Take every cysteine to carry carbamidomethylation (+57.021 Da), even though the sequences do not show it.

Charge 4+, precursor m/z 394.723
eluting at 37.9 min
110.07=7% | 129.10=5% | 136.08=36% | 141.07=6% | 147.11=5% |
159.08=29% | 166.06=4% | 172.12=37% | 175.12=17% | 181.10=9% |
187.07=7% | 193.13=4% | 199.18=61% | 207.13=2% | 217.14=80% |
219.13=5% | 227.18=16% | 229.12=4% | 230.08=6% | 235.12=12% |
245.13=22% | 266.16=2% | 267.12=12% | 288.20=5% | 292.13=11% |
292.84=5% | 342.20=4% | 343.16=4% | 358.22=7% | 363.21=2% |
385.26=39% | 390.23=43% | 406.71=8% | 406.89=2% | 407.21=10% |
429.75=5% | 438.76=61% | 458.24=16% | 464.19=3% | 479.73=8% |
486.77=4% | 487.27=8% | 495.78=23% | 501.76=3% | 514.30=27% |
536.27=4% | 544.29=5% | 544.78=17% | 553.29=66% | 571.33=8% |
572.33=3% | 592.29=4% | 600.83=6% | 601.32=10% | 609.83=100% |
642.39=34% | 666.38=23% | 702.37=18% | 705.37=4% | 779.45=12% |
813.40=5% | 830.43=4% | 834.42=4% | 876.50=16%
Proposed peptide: MLLLDNPHKEPIR [almost certain, 99%]
Molecular formula: C70H118N20O19S
Monoisotopic mass: 1574.8603 Da
Intensity explained: 74%
Bonds covered: 11 of 12
From protein: ADP-ribosylation factor-binding protein GGA2 (GGA2, Q9UJY4)
Location: 569-581
Species: Homo sapiens
Precursor neutral mass: 1574.863 Da
Residues whose order the peaks leave open: M1-L2
Fragment ions:
110.07=7% imm H | 129.10=5% ? | 136.08=36% ? | 141.07=6% ? | 147.11=5% ? |
159.08=29% ? | 166.06=4% ? | 172.12=37% ? | 175.12=17% y1 | 181.10=9% ? |
187.07=7% ? | 193.13=4% y3++ | 199.18=61% int. LL-CO | 207.13=2% int. PH-CO | 217.14=80% a2 |
219.13=5% ? | 227.18=16% int. LL | 229.12=4% int. LD | 230.08=6% int. DN | 235.12=12% int. PH |
245.13=22% b2 | 266.16=2% int. HK | 267.12=12% ? | 288.20=5% y2 | 292.13=11% ? |
292.84=5% y7+++ | 342.20=4% int. LLD | 343.16=4% int. LDN | 358.22=7% b3 | 363.21=2% int. PHK |
385.26=39% y3 | 390.23=43% y6++ | 406.71=8% ? | 406.89=2% y10+++ | 407.21=10% ? |
429.75=5% y7-H2O++ | 438.76=61% y7++ | 458.24=16% ? | 464.19=3% int. DNPH | 479.73=8% ? |
486.77=4% y8-H2O++ | 487.27=8% y8-NH3++ | 495.78=23% y8++ | 501.76=3% ? | 514.30=27% y4 |
536.27=4% ? | 544.29=5% y9-H2O++ | 544.78=17% y9-NH3++ | 553.29=66% y9++ | 571.33=8% ? |
572.33=3% ? | 592.29=4% ? | 600.83=6% y10-H2O++ | 601.32=10% y10-NH3++ | 609.83=100% y10++ |
642.39=34% y5 | 666.38=23% y11++ | 702.37=18% ? | 705.37=4% ? | 779.45=12% y6 |
813.40=5% ? | 830.43=4% ? | 834.42=4% ? | 876.50=16% y7

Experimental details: The biological material was derived from Homo sapiens. Fragmented by HCD.